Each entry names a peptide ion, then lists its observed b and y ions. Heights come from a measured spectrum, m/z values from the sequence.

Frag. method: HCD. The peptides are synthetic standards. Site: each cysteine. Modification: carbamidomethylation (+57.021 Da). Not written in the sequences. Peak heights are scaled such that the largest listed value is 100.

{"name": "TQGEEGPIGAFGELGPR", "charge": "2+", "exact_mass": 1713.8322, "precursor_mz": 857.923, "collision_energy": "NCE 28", "masses": [175.119, 230.114, 272.172, 287.135, 329.193, 416.178, 442.277, 508.780, 557.306, 628.341, 650.338, 743.370, 775.410, 812.378, 846.447, 903.468, 940.437, 1113.605, 1170.627, 1299.669, 1485.733], "heights": [18, 37, 10, 11, 18, 11, 7, 7, 8, 20, 9, 13, 34, 19, 23, 100, 10, 31, 50, 18, 16], "ion": ["y1", "b2", "y2", "b3", "y3", "b4", "y4", "y10++", "y11++", "y6", "y13++", "y15++", "y7", "b8", "y8", "y9", "b10", "y11", "y12", "y13", "y15"]}

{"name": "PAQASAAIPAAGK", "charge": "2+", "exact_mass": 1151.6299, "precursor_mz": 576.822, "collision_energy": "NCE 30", "masses": [147.113, 169.097, 204.134, 275.171, 297.156, 346.208, 368.193, 443.261, 455.225, 492.777, 526.262, 556.345, 597.299, 627.382, 698.420, 710.383, 785.452, 856.489, 949.510, 984.547, 1055.584], "heights": [7, 28, 14, 10, 56, 4, 23, 100, 7, 6, 6, 13, 18, 19, 19, 11, 40, 36, 2, 14, 11], "ion": ["y1", "b2", "y2", "y3", "b3", "y4", "b4", "y5", "b5", "y11++", "b6", "y6", "b7", "y7", "y8", "b8", "y9", "y10", "b11", "y11", "y12"]}

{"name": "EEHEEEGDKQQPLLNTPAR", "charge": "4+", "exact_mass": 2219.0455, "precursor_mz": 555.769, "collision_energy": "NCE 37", "masses": [172.108, 175.119, 222.632, 246.156, 259.092, 343.209, 396.151, 444.257, 447.185, 525.194, 558.299, 606.244, 654.237, 670.273, 671.383, 718.800, 775.342, 783.279, 840.301, 881.520, 955.328, 1083.422, 1211.481, 1339.540], "heights": [9, 32, 1, 9, 2, 67, 19, 25, 1, 14, 100, 21, 14, 35, 78, 5, 3, 12, 5, 2, 24, 7, 2, 2], "ion": ["y3++", "y1", "y4++", "y2", "b2", "y3", "b3", "y4", "b11+++", "b4", "y5", "b10++", "b5", "b11++", "y6", "b12++", "b13++", "b6", "b7", "y8", "b8", "b9", "b10", "b11"]}

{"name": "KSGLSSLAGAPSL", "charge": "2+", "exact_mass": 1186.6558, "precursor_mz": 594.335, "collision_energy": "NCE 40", "masses": [132.102, 216.134, 219.134, 273.156, 316.187, 337.198, 372.716, 386.240, 387.224, 473.272, 515.282, 560.304, 628.366, 673.388, 744.425, 801.446, 872.484, 1056.568], "heights": [12, 2, 35, 2, 100, 1, 1, 3, 5, 3, 1, 5, 1, 8, 4, 13, 15, 1], "ion": ["y1", "b2", "y2", "b3", "y3", "b7++", "b8++", "b4", "y4", "b5", "y6", "b6", "y7", "b7", "b8", "b9", "b10", "b12"]}

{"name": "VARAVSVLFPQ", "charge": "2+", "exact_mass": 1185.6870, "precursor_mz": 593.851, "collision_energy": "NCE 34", "masses": [147.076, 171.113, 244.129, 292.679, 327.214, 342.214, 391.198, 398.251, 398.756, 497.319, 520.816, 584.352, 683.420, 796.504, 943.572], "heights": [11, 1, 100, 1, 1, 1, 6, 1, 1, 1, 1, 2, 12, 31, 45], "ion": ["y1", "b2", "y2", "b6++", "b3", "b7++", "y3", "b4", "b8++", "b5", "b10++", "b6", "b7", "b8", "b9"]}

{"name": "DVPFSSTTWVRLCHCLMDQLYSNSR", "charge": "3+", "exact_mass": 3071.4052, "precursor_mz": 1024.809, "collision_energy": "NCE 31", "masses": [215.103, 312.155, 626.289, 739.373, 762.340, 867.432, 976.948, 982.459, 1026.482, 1113.499, 1119.522, 1170.046, 1220.570, 1226.583, 1264.086, 1307.602, 1381.136], "heights": [27, 24, 38, 29, 21, 64, 31, 30, 35, 39, 32, 19, 23, 26, 41, 100, 35], "ion": ["b2", "b3", "y5", "y6", "y12++", "y7", "y15++", "y8", "y16++", "y9", "y17++", "y18++", "y19++", "y10", "y20++", "y21++", "y22++"]}

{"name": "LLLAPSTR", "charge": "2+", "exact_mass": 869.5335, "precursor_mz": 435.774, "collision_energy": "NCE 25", "masses": [175.119, 227.175, 230.629, 266.148, 322.690, 340.259, 363.199, 379.232, 411.297, 460.251, 531.289, 644.373, 757.457], "heights": [1, 45, 11, 1, 1, 13, 1, 1, 3, 46, 36, 100, 7], "ion": ["y1", "b2", "y4++", "y5++", "y6++", "b3", "y3", "y7++", "b4", "y4", "y5", "y6", "y7"]}

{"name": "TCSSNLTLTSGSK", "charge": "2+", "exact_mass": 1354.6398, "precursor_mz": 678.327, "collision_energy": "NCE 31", "masses": [147.113, 234.145, 262.086, 291.166, 349.118, 378.198, 479.246, 592.330, 627.803, 693.378, 806.462, 920.505, 1007.537, 1094.569], "heights": [19, 9, 55, 12, 9, 28, 44, 25, 4, 71, 23, 23, 37, 100], "ion": ["y1", "y2", "b2", "y3", "b3", "y4", "y5", "y6", "y12++", "y7", "y8", "y9", "y10", "y11"]}

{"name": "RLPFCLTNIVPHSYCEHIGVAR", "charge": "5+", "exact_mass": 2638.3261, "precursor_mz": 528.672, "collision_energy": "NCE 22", "masses": [175.119, 184.126, 257.660, 258.169, 270.192, 337.676, 367.245, 394.218, 402.246, 444.742, 475.895, 501.763, 508.917, 514.314, 515.330, 546.612, 558.305, 584.626, 596.282, 618.309, 656.004, 663.322, 664.812, 674.344, 709.347, 713.338, 762.872, 787.428, 819.414, 876.436, 888.476, 926.960], "heights": [1, 4, 4, 1, 14, 23, 4, 15, 3, 20, 15, 2, 12, 32, 10, 12, 2, 51, 3, 100, 53, 2, 4, 32, 10, 44, 11, 11, 4, 3, 2, 2], "ion": ["y1", "b3++", "b4++", "y5++", "b2", "b5++", "b3", "b6++", "y4", "b7++", "y12+++", "b8++", "y13+++", "b4", "y5", "y14+++", "b9++", "y15+++", "y10++", "y16+++", "y17+++", "b16+++", "y11++", "b5", "y18+++", "y12++", "y13++", "b6", "y14++", "y15++", "b7", "y16++"]}